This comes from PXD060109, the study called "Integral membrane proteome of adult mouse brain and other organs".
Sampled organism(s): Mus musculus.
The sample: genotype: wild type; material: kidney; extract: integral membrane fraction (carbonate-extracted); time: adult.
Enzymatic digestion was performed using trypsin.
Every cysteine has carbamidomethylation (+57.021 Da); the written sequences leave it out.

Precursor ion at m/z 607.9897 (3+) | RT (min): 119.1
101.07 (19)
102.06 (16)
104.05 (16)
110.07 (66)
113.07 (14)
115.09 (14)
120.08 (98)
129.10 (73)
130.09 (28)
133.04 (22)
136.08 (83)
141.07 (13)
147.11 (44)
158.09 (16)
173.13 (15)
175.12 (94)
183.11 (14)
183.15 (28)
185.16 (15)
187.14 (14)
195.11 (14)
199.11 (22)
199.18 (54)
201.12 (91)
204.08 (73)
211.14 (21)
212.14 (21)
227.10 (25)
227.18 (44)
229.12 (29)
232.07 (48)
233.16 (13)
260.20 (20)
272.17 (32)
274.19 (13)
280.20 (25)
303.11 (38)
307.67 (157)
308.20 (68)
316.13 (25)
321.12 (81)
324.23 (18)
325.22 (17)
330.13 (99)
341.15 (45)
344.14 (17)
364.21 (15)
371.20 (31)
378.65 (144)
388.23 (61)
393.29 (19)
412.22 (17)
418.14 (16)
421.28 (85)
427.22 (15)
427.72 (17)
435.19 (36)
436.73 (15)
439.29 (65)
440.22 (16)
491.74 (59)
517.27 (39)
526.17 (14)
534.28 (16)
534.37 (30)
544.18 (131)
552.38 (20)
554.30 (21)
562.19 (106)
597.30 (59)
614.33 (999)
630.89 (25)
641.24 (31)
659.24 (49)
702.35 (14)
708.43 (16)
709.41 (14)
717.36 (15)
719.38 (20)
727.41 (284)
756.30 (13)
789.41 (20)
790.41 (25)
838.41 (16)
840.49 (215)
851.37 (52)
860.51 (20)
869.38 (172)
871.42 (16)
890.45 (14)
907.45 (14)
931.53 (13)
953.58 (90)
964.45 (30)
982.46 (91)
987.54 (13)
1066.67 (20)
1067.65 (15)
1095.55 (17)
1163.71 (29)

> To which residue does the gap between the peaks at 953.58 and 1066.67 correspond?
The residue mass of leucine or isoleucine (L/I) is 113.08, which matches the gap of 113.09.

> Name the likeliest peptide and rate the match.
* CAADGSPPLLLLPENVR (99%)

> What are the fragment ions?
102.06 = Imm-E; 133.04 = a1+; 158.09 = y1-NH3+; 175.12 = y1+; 183.15 = internal PL-CO; 195.11 = internal PP; 199.11 = internal PE-CO; 199.18 = internal LL-CO; 204.08 = a2+; 211.14 = internal PL; 227.10 = internal PE; 227.18 = internal LL; 232.07 = b2+; 274.19 = y2+; 303.11 = b3+; 307.67 = y5++; 324.23 = internal PLL; 341.15 = internal PEN; 364.21 = y6++; 371.20 = y3-NH3+; 388.23 = y3+; 418.14 = b4+; 421.28 = internal PPLL; 440.22 = internal PENV; 517.27 = y4+; 534.37 = internal PPLLL; 544.18 = b6-H2O+; 562.19 = b6+; 597.30 = y5-NH3+; 614.33 = y5+; 630.89 = y11++; 641.24 = b7-H2O+; 659.24 = b7+; 727.41 = y6+; 756.30 = b8+; 840.49 = y7+; 851.37 = b9-H2O+; 869.38 = b9+; 953.58 = y8+; 964.45 = b10-H2O+; 982.46 = b10+; 1066.67 = y9+; 1095.55 = b11+; 1163.71 = y10+

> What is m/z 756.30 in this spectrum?
The signal at m/z 756.30 is annotated b8+: the first 8 residues (CAADGSPP), charge 1+.

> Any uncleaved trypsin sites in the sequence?
None.

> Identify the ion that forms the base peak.
The ion observed at m/z 614.33 is y5+. It represents the last 5 residues (PENVR), charge 1+.